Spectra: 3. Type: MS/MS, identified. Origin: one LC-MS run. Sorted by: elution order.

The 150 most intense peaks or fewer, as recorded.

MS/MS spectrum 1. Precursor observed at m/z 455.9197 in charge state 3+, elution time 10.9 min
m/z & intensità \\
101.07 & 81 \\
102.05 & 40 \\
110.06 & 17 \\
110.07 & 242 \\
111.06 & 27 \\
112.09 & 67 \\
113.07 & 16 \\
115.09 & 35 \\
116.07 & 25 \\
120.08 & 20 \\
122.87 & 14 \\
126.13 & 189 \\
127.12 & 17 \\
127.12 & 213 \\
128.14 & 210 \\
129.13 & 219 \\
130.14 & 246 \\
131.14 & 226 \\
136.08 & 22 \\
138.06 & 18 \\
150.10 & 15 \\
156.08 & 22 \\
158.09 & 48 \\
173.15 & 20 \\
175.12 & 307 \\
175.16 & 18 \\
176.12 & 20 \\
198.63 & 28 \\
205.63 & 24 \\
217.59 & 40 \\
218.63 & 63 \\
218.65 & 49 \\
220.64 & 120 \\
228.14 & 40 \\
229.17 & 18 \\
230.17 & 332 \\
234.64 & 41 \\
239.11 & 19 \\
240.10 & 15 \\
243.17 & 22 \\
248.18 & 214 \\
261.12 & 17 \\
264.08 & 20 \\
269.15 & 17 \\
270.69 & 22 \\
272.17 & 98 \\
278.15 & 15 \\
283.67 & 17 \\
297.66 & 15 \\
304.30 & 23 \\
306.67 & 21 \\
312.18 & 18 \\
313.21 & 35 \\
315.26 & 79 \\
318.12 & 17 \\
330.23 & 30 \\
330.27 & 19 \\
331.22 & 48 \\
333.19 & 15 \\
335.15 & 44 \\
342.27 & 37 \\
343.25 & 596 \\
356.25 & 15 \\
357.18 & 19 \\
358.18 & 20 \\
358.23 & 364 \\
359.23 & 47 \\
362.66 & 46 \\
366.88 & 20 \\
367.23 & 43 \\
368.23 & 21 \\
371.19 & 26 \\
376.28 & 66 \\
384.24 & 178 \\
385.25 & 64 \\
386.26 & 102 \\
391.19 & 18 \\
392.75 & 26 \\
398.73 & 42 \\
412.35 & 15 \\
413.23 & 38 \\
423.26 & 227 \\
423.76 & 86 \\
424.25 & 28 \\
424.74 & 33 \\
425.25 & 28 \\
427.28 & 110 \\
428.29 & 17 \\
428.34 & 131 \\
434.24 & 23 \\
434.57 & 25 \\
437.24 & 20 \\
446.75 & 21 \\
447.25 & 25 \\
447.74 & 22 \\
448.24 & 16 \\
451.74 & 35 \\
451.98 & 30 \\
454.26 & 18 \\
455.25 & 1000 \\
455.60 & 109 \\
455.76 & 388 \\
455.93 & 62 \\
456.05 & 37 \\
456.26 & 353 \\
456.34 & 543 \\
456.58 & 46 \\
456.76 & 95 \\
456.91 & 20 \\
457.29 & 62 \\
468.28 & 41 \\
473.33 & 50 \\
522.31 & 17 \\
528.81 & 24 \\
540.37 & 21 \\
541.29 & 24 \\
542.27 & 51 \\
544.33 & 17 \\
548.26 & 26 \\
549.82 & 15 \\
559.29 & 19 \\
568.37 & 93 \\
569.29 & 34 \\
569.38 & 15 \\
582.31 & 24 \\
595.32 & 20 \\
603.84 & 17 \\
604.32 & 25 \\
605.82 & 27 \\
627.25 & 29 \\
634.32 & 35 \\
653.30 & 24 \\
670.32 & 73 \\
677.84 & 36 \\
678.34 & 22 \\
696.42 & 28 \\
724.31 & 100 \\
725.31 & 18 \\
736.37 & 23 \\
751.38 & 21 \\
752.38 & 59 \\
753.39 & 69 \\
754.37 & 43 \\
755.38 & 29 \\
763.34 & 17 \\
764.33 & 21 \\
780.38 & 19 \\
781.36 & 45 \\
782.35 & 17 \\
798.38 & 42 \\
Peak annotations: 358.23 = b_1, 230.17 = cleaved tag, 175.12 = y_1, 130.14 = tag reporter, 110.07 = immonium H, 131.14 = tag reporter, 129.13 = tag reporter, 127.12 = tag reporter, 128.14 = tag reporter, 126.13 = tag reporter, 427.28 = a_2, 568.37 = b_3, 101.07 = immonium Q, 670.32 = y_5, 112.09 = immonium R-NH3, 542.27 = y_4, 158.09 = y_1-NH3, 359.23 = b_1 isotope, 781.36 = y_6-NH3, 798.38 = y_6, 102.05 = immonium E, 413.23 = y_3, 330.23 = a_1, 696.42 = b_4, 653.30 = y_5-NH3, 540.37 = a_3, 176.12 = y_1 isotope, 780.38 = y_6-H2O, 312.18 = y_2, 391.19 = y_6-NH3++, 782.35 = y_6-NH3 isotope, 428.29 = a_2 isotope, 569.38 = b_3 isotope
Proposed peptide: (tmt)-QPLQQETHR
Reliability: near certain, 99%
Calculated monoisotopic mass: 1364.7364 Da; Backbone bonds with an ion: 7 of 8; Neutral mass: 1364.737 Da

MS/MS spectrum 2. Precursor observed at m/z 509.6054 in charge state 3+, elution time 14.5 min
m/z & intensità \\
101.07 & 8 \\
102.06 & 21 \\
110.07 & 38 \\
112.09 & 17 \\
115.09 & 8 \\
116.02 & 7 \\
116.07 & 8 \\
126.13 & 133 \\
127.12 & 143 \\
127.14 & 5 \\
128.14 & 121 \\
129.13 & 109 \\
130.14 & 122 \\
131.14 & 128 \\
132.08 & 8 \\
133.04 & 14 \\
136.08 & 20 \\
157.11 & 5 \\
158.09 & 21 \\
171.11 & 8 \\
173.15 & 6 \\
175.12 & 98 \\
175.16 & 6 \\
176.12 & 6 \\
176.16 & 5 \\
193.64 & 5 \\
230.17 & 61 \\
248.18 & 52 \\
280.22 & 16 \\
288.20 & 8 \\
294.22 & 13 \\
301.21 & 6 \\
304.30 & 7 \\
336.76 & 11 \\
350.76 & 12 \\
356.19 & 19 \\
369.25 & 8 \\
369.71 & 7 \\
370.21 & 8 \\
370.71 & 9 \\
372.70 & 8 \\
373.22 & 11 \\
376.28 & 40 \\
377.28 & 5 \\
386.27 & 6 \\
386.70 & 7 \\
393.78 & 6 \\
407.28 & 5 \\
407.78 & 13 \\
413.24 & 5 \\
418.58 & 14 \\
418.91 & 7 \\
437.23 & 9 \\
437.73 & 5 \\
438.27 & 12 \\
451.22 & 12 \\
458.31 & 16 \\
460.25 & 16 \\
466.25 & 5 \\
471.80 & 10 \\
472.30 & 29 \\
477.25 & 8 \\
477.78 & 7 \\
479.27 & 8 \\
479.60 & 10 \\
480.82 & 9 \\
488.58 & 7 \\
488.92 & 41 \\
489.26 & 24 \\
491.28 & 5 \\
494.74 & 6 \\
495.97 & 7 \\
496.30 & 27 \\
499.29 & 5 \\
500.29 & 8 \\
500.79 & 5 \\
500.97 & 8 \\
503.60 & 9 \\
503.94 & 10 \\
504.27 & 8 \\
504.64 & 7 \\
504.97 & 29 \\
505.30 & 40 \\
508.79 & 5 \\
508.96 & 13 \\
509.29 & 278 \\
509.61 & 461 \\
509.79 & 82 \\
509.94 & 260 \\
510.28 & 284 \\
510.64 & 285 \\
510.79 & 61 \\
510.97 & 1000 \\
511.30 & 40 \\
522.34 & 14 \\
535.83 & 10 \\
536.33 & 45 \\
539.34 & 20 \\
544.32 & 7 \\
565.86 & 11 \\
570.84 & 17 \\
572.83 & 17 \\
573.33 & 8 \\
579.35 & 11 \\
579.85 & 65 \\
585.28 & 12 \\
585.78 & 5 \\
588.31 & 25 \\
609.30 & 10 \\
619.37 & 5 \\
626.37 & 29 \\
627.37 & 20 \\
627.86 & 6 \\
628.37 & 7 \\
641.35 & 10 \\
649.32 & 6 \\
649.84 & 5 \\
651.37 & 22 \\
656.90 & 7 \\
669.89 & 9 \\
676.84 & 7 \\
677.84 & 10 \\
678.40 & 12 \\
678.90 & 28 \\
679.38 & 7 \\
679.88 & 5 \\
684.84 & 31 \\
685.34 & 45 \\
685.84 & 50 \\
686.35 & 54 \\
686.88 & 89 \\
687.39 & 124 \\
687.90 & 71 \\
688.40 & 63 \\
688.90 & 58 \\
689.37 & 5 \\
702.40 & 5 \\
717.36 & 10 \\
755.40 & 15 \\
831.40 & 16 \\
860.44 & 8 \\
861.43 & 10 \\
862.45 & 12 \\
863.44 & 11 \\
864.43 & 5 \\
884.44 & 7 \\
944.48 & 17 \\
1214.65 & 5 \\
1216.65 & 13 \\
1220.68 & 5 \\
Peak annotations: 509.61 = parent+++, 510.28 = parent+++ 2nd isotope, 509.94 = parent+++ isotope, 127.12 = tag reporter, 126.13 = tag reporter, 131.14 = tag reporter, 130.14 = tag reporter, 128.14 = tag reporter, 129.13 = tag reporter, 230.17 = cleaved tag, 376.28 = y_1, 626.37 = y_3, 102.06 = immonium E, 136.08 = immonium Y, 539.34 = y_2, 112.09 = immonium R-NH3, 133.04 = immonium C(cam), 451.22 = b_5++, 503.94 = parent-NH3+++, 503.60 = parent-H2O+++, 504.27 = parent-NH3+++ isotope, 386.70 = b_4++, 386.27 = b_1, 494.74 = b_6++, 193.64 = b_1++, 127.14 = tag reporter, 377.28 = y_1 isotope
Proposed peptide: (tmt)-RPC(cam)EESYK(tmt)
Reliability: very likely, 90%
Calculated monoisotopic mass: 1525.7965 Da; Backbone bonds with an ion: 5 of 7; Neutral mass: 1525.794 Da

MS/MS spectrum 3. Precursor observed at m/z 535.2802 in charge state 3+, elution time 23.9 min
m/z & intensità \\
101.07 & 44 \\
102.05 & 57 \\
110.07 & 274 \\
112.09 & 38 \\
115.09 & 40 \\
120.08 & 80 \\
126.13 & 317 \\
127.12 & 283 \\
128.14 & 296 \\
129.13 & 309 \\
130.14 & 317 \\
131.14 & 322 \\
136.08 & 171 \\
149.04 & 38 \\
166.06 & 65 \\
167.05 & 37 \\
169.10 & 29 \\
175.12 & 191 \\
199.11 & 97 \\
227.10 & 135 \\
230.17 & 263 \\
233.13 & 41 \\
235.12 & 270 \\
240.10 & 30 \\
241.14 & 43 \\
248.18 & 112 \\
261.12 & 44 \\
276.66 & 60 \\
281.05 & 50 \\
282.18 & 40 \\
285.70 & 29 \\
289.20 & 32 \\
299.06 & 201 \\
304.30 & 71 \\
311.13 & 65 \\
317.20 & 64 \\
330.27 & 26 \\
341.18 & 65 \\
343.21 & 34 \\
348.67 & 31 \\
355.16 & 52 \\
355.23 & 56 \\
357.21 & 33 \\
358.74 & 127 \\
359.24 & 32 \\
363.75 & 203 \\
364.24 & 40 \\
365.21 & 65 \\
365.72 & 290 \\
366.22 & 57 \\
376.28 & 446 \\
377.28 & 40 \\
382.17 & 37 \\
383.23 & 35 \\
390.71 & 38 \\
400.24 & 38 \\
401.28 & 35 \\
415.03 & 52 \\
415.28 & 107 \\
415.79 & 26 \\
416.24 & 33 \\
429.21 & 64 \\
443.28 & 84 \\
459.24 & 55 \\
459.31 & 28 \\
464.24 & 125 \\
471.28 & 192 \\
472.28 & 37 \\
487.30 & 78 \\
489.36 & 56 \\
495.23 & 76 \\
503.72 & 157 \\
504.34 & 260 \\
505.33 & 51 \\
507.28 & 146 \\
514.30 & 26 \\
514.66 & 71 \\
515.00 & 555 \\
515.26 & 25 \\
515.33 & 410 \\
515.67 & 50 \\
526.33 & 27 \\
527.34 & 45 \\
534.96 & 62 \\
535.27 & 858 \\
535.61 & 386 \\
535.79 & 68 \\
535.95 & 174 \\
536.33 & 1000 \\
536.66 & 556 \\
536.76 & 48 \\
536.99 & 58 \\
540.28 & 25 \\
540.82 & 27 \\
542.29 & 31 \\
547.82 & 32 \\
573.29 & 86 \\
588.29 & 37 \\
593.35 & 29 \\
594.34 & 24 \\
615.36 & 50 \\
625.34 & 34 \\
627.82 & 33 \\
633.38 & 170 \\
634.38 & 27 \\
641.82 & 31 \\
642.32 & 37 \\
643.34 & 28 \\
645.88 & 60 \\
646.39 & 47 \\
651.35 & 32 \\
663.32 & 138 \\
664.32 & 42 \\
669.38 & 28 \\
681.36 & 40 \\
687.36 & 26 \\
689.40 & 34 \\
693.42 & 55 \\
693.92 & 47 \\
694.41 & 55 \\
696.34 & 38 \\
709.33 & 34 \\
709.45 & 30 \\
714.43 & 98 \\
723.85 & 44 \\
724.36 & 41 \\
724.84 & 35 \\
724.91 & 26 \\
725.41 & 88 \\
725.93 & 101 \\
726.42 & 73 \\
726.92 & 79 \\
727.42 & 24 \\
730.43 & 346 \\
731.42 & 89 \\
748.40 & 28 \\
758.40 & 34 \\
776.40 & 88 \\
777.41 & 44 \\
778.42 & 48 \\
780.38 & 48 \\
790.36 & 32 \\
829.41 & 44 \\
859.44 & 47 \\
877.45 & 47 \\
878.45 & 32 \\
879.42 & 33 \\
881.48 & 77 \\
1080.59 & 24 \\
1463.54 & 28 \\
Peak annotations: 535.27 = parent+++, 535.61 = parent+++ isotope, 131.14 = tag reporter, 130.14 = tag reporter, 126.13 = tag reporter, 129.13 = tag reporter, 128.14 = tag reporter, 127.12 = tag reporter, 110.07 = immonium H, 175.12 = y_1, 535.95 = parent+++ 2nd isotope, 573.29 = b_8++, 120.08 = immonium F, 102.05 = immonium E, 459.24 = y_3, 112.09 = immonium R-NH3, 642.32 = b_9++ isotope, 588.29 = y_4, 343.21 = b_4++, 790.36 = y_6, 641.82 = b_9++, 285.70 = b_3++
Proposed peptide: (tmt)-AIRDEAMEHFR
Reliability: very likely, 90%
Calculated monoisotopic mass: 1602.8140 Da; Backbone bonds with an ion: 7 of 10; Neutral mass: 1602.819 Da

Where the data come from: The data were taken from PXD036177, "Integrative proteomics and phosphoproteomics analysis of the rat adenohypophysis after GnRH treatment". The sample was taken from Rattus norvegicus. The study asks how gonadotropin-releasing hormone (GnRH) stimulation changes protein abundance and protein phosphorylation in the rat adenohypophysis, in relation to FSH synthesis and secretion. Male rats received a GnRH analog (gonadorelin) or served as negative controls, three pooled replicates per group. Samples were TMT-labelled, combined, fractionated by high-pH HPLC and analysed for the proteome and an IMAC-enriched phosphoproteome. Proteins were digested with trypsin. For these measurements the instrument was Q Exactive HF and fragmentation was done by HCD.